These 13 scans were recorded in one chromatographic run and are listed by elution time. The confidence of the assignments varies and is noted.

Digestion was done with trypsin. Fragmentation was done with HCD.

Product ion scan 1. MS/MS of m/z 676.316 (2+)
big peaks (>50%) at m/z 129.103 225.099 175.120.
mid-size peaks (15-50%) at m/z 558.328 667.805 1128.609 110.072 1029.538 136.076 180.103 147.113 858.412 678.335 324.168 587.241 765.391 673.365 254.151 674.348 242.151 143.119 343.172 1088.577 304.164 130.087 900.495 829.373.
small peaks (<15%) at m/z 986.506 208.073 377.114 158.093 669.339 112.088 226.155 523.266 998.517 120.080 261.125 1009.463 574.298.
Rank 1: RADEDIEQYGR
Assignment confidence: high, 90%
PTMs: none | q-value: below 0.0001
Ions assigned:
- 112.088: imm R-NH3
- 136.076: imm Y
- 158.093: y1-NH3
- 175.120: y1
- 343.172: b3
- 523.266: y4
- 587.241: b5
- 667.805: prec-NH3 2+
- 765.391: y6
- 829.373: b7
- 1009.463: y8

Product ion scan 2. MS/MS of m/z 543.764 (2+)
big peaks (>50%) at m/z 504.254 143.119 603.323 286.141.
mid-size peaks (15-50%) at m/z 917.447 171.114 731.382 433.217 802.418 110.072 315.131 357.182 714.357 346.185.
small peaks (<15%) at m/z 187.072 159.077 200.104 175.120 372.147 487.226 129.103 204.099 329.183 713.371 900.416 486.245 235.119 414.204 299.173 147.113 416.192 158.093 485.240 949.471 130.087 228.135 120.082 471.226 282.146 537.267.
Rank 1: HPDSIFQDK
Assignment confidence: high, 90%
PTMs: none | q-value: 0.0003
Ions assigned:
- 110.072: imm H
- 120.082: imm F
- 129.103: y1-H2O
- 130.087: y1-NH3
- 147.113: y1
- 235.119: b2
- 537.267: y4
- 949.471: y8
Probable second peptide in the scan: GIDAQVASGGGR/2 at m/z 544.28, with b2 171.114, y1 175.120, b3 286.141, y4 346.185, y5 433.217, y6 504.254, y7 603.323, y8 731.382, y9 802.418, y10 917.447

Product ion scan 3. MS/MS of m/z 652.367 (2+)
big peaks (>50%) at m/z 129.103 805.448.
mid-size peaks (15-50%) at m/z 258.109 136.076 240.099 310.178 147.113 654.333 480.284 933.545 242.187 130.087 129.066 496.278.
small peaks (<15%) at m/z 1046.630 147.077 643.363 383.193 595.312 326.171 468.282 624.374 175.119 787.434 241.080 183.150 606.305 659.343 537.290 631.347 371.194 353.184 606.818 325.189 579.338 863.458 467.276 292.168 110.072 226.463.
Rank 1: EQLKPIDGLYK
Assignment confidence: very high, 99%
PTMs: none | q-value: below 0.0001
Ions assigned:
- 129.103: y1-H2O
- 130.087: y1-NH3
- 136.076: imm Y
- 147.113: y1
- 240.099: b2-H2O
- 241.080: b2-NH3
- 242.187: internal LK
- 258.109: b2
- 292.168: y2-H2O
- 310.178: y2
- 326.171: internal PID
- 353.184: b3-H2O
- 371.194: b3
- 383.193: internal PIDG
- 467.276: y8 2+
- 480.284: y4
- 496.278: internal PIDGL
- 579.338: y10-NH3 2+
- 595.312: y5
- 643.363: prec-H2O 2+
- 659.343: internal PIDGLY
- 787.434: y7-H2O
- 805.448: y7
- 863.458: b8-H2O
- 933.545: y8
- 1046.630: y9

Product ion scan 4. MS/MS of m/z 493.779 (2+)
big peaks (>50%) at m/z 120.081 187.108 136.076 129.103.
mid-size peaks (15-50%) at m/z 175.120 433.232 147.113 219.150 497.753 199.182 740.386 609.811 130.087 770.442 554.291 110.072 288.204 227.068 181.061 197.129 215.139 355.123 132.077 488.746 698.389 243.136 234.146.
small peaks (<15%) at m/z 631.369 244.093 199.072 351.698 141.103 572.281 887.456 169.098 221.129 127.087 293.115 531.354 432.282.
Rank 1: NQLLEIEK
Assignment confidence: high, 90%
PTMs: none | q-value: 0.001
Ions assigned:
- 129.103: y1-H2O
- 130.087: y1-NH3
- 147.113: y1
- 631.369: y5

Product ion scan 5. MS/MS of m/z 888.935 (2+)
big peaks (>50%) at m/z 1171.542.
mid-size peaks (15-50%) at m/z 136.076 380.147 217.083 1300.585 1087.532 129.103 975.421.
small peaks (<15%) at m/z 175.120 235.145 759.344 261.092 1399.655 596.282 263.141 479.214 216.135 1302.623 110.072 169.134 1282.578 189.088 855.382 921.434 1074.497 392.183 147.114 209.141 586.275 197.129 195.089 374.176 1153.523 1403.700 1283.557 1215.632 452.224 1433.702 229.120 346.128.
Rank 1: MEITSKPTELDEIDR
Assignment confidence: high, 90%
PTMs: none | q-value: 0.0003
Ions assigned:
- 175.120: y1
- 261.092: b2
- 374.176: b3
- 1087.532: y9
- 1215.632: y10
- 1403.700: y12

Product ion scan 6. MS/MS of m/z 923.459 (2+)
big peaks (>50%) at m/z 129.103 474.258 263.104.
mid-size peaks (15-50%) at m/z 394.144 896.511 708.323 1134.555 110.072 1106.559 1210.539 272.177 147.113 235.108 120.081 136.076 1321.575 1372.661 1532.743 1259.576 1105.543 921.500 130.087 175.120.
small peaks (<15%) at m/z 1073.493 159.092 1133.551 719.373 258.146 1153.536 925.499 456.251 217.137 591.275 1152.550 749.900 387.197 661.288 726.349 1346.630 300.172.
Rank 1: WISLGHGEYSEIPTEK
Assignment confidence: high, 90%
PTMs: none | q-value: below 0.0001
Ions assigned:
- 110.072: imm H
- 129.103: y1-H2O
- 130.087: y1-NH3
- 136.076: imm Y
- 147.113: y1
- 159.092: imm W
- 258.146: y2-H2O
- 272.177: a2
- 300.172: b2
- 456.251: y4-H2O
- 474.258: y4
- 726.349: b13-H2O 2+
- 1152.550: y10
- 1259.576: b11
- 1346.630: y12
- 1372.661: b12

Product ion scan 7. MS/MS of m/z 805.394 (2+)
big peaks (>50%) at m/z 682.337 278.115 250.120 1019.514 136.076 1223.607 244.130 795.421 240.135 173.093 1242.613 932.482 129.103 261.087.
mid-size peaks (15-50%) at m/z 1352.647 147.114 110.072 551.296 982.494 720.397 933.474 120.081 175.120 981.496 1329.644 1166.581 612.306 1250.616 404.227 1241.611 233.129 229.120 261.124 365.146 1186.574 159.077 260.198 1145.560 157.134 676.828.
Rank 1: GTVEGFSHIMFATGR
Assignment confidence: very high, 99%
PTMs: none | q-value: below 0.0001
Ions assigned:
- 110.072: imm H
- 120.081: imm F
- 159.077: b2
- 173.093: internal AT
- 175.120: y1
- 229.120: internal VE
- 240.135: b3-H2O
- 404.227: y4
- 551.296: y5
- 612.306: y11 2+
- 676.828: y12 2+
- 682.337: y6
- 795.421: y7
- 932.482: y8
- 1019.514: y9
- 1166.581: y10
- 1223.607: y11
- 1352.647: y12

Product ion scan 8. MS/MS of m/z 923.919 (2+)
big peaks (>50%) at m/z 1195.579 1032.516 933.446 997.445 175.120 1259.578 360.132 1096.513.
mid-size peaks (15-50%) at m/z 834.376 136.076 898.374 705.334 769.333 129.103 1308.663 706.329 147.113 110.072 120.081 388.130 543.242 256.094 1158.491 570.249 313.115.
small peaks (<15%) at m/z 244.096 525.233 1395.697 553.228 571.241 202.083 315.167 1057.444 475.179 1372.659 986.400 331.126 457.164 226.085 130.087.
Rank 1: GSENSLYVVEGM(ox)QFDR
Assignment confidence: high, 90%
PTMs: oxidation on M12 | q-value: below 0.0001
Ions assigned:
- 120.081: imm F
- 136.076: imm Y
- 175.120: y1
- 202.083: internal NS
- 226.085: internal EN-H2O
- 244.096: internal EN
- 256.094: b3-H2O
- 313.115: internal SEN-H2O
- 315.167: internal NSL
- 331.126: internal SEN
- 475.179: b5
- 570.249: b6-H2O
- 571.241: b6-NH3
- 705.334: y6-CH4SO
- 769.333: y6
- 834.376: y7-CH4SO
- 898.374: y7
- 933.446: y8-CH4SO
- 997.445: y8
- 1032.516: y9-CH4SO
- 1096.513: y9
- 1195.579: y10-CH4SO
- 1259.578: y10
- 1308.663: y11-CH4SO
- 1372.659: y11
- 1395.697: y12-CH4SO

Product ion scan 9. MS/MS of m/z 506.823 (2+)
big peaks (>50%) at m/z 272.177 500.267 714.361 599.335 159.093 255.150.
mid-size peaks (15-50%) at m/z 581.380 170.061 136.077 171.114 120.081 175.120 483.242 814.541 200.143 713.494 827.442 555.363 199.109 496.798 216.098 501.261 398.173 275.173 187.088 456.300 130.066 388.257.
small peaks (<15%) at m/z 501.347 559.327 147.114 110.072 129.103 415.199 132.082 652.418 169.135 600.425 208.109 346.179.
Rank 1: TPTLVLLGAK
Assignment confidence: very high, 99%
PTMs: none | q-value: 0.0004
Ions assigned:
- 129.103: y1-H2O
- 147.114: y1
- 171.114: a2
- 199.109: b2
- 275.173: y3
- 388.257: y4
- 456.300: y9 2+
- 501.347: y5
- 713.494: y7
- 814.541: y8
Probable second peptide in the scan: WIDVPPMR/2 at m/z 507.26, with y1 175.120, b3 415.199, y4 500.267, y5 599.335, y6 714.361, y7 827.442

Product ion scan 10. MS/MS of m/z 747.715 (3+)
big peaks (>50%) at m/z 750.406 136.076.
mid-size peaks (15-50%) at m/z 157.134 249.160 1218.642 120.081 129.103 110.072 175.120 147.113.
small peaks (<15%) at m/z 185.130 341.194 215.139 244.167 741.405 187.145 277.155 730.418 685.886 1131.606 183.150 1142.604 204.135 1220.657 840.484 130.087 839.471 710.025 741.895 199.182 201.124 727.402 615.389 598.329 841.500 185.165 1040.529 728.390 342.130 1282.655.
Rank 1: IPDEIM(ox)AALEPIKDNEEAVK
Assignment confidence: low, 60%
Ions assigned:
- 129.103: y1-H2O
- 130.087: y1-NH3
- 147.113: y1
- 183.150: a2
- 710.025: y19 3+
- 728.390: y13 2+
- 1142.604: y10

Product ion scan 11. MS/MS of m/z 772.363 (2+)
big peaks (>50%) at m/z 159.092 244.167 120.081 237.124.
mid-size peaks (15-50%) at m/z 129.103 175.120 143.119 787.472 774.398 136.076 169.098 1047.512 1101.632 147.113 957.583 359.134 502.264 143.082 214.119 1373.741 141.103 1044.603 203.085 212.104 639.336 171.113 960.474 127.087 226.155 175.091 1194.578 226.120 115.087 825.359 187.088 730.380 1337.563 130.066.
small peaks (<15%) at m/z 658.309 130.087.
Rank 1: AMFFSTELDNNVR
Assignment confidence: very high, 99%
PTMs: none | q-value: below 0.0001
Ions assigned:
- 120.081: imm F
- 175.091: a2
- 175.120: y1
- 203.085: b2
- 730.380: y6
- 960.474: y8
- 1047.512: y9
- 1194.578: y10

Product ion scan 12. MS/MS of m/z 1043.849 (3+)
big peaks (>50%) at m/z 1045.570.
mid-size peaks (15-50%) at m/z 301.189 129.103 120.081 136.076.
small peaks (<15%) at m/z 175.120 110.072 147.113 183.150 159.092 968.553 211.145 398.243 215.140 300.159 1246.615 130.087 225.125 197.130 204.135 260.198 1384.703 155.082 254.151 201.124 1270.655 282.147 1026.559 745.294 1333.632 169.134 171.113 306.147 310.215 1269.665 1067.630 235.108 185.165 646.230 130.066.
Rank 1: DSQGEEVVKPYTPTTLDSDVGYFELVIK
Assignment confidence: high, 90%
PTMs: none | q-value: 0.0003
Ions assigned:
- 120.081: imm F
- 129.103: y1-H2O
- 130.087: y1-NH3
- 136.076: imm Y
- 147.113: y1
- 260.198: y2
- 282.147: internal TPT-H2O
- 300.159: internal TPT
- 646.230: b6
- 745.294: b7
- 968.553: y8
- 1067.630: y9
- 1269.665: y11
- 1333.632: b12
- 1384.703: y12

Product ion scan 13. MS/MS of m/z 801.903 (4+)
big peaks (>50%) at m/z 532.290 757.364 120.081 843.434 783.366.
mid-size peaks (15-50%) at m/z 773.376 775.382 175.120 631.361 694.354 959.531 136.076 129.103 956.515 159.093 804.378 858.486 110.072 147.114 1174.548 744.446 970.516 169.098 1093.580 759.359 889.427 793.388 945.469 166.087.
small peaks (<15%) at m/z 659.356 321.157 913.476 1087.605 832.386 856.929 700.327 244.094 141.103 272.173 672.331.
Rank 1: VM(ox)QTWLPASTALLEMM(ox)IYHLPSPSTAQR
Assignment confidence: low, 45%
Next best: VM(ox)QTWLPASTALLEM(ox)MIYHLPSPSTAQR [low, 40%]
The site of the modification is ambiguous.
Ions assigned (top candidate):
- 110.072: imm H
- 136.076: imm Y
- 159.093: imm W
- 175.120: y1
- 659.356: y6
- 775.382: b6
- 843.434: y8
- 913.476: y16-CH4SO 2+
- 945.469: y16 2+
- 956.515: y9
- 1093.580: y10